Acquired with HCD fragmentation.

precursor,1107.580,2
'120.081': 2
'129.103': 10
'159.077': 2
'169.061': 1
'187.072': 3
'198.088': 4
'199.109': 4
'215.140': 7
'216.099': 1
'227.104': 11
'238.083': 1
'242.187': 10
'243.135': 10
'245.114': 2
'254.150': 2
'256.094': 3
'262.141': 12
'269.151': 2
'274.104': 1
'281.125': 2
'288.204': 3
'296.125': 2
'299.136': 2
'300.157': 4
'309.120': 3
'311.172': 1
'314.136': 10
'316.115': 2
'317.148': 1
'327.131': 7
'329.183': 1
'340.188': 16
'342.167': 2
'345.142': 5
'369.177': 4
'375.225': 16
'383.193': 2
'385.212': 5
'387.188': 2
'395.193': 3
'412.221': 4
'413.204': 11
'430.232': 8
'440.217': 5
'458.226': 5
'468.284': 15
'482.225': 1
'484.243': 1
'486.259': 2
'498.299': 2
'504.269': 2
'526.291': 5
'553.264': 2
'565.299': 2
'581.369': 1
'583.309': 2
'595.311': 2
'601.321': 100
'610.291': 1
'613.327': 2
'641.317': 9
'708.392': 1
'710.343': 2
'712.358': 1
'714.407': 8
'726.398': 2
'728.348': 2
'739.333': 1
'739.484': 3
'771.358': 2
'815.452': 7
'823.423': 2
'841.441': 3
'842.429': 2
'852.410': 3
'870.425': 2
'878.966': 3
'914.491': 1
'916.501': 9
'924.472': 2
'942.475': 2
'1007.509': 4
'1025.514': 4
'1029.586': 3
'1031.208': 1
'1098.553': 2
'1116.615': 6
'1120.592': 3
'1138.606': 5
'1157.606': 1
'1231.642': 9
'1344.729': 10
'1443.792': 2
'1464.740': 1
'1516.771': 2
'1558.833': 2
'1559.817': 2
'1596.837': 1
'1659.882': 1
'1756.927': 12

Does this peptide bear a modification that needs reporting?
The answer is no.

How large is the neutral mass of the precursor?
First m/z − 1.00728, then × 2: 2213.145 Da.

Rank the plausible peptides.
LEGSAPTDVLDSLTTIPELKD, probability 99%

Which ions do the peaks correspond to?
262.141,y2
375.225,y3
504.269,y4
601.321,y5
714.407,y6
815.452,y7
916.501,y8
1029.586,y9
1116.615,y10
1231.642,y11
1344.729,y12
1443.792,y13
1558.833,y14
1659.882,y15
1756.927,y16
878.966,y16++
914.491,y17++
243.135,b2
300.157,b3
387.188,b4
458.226,b5
771.358,b8
870.425,b9
245.114,y2-NH3
486.259,y4-H2O
583.309,y5-H2O
369.177,b4-H2O
440.217,b5-H2O
852.410,b9-H2O
215.140,a2
430.232,a5
842.429,a9
159.077,internal-SA
169.061,internal-EG-H2O
187.072,internal-EG
198.088,internal-GSA-H2O
199.109,internal-PT
216.099,internal-GSA
227.104,internal-PE
242.187,internal-LK
256.094,internal-EGS-H2O
274.104,internal-EGS
296.125,internal-PTD-H2O
314.136,internal-PTD
340.188,internal-IPE
345.142,internal-EGSA
413.204,internal-PTDV
468.284,internal-PELK
526.291,internal-PTDVL
641.317,internal-PTDVLD

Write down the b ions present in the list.
b2, b3, b4, b5, b8 and b9.

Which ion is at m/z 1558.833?
The peak at m/z 1558.833 is the ion y14, which here means the last 14 residues (DVLDSLTTIPELKD), charge 1+.

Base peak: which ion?
m/z 601.321 is labelled y5, which refers to the last 5 residues (PELKD), charge 1+.

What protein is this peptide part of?
Fermitin family homolog 3 (FERMT3, Q86UX7), residues 334 to 354.